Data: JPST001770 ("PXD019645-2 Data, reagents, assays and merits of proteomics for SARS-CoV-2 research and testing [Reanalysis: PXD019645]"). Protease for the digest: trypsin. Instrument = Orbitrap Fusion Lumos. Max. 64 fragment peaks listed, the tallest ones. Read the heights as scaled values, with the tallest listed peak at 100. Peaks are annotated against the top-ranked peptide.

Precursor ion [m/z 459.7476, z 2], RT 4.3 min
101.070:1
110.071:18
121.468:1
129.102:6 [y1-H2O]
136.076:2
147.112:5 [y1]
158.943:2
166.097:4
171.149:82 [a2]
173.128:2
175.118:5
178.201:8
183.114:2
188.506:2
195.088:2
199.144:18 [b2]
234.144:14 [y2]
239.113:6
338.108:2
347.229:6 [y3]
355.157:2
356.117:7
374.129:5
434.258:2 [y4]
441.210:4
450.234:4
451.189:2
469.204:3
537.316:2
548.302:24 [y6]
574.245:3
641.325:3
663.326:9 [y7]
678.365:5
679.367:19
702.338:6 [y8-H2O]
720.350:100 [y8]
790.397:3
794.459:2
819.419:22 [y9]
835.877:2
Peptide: VVGDGGSISK
Confidence: very high, 99%
Modified residues: none
Chemical formula: C38H67N11O15
Bonds covered: 8 of 9
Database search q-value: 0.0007
Observed mass: 917.481 Da
Order not fixed by the main ion series: none